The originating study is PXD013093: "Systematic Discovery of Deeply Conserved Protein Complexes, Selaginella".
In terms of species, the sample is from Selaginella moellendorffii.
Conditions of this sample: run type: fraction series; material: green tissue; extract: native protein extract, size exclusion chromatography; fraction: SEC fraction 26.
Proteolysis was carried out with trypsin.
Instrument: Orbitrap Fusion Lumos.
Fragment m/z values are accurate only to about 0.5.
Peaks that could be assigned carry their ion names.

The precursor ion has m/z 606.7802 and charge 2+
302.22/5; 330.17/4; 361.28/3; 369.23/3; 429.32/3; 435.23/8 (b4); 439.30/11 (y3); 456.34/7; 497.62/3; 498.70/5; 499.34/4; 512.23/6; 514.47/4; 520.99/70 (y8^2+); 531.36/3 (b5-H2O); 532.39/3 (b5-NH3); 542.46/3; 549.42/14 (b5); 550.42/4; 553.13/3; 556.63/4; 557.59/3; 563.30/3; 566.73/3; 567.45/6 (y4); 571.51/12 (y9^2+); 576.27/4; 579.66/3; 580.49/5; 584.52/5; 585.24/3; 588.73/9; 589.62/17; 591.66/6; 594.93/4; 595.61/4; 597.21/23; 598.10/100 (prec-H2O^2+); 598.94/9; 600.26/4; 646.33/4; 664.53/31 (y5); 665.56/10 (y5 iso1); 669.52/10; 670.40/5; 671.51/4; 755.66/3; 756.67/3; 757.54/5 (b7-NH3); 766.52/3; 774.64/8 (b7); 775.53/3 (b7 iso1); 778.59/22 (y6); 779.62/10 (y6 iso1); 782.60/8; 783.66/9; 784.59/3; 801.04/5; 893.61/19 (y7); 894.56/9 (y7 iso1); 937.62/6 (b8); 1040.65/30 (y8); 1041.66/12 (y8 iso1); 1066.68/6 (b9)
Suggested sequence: ATFDNPQYEK (very high)
Elemental formula: C54H77N13O19 | Calculated monoisotopic mass: 1211.5459 Da | Precursor error: -0.0 ppm | Matched intensity: 64% | Cleavages seen: 9 of 9 | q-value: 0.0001 | Source protein: Sedoheptulose-1,7-bisphosphatase, chloroplastic (SELMODRAFT_105333, D8RQS9) | Stretches of unproven order: none